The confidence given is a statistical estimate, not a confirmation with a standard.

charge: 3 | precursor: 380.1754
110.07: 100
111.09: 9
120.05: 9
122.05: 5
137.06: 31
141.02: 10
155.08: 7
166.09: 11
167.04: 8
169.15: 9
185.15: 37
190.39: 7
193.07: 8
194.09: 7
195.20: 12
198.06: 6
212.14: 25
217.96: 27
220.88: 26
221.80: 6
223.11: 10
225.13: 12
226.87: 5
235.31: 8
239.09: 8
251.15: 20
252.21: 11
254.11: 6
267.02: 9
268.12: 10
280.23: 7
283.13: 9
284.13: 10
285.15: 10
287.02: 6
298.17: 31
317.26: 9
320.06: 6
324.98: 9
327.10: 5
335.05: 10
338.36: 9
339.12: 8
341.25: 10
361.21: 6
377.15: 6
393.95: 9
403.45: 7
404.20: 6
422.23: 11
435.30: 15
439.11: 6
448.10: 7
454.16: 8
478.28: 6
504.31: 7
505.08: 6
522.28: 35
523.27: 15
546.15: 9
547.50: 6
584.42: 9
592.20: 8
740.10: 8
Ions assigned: 110.07 is imm(H) | 185.15 is y(1) | 522.28 is y(4) | 298.17 is y(2) | 523.27 is y(4) iso1 | 435.30 is y(3) | 504.31 is y(4)-H2O | 280.23 is y(2)-H2O | 327.10 is y(5)^2
Interpretation: HM(ox)NSMSHLR(+10)
Confidence: 0.90
Other candidates: HMNSM(ox)SHLR(+10), 0.05
The fragments leave the site open.
Modified residues: oxidation on M2 and a heavy SILAC label on R9; Calculated monoisotopic mass: 1137.5047 Da; Mass error: -0.3 ppm; Protein match: Inner nuclear membrane protein Man1 (LEMD3, Q9Y2U8); Residues: 891-899; Taxon: Homo sapiens

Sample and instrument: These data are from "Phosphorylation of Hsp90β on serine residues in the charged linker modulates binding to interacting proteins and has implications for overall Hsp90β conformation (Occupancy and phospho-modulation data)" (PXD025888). The origin of the sample is Homo sapiens. The mass spectrometer was Orbitrap Fusion. Fragment m/z values are accurate only to about 0.5.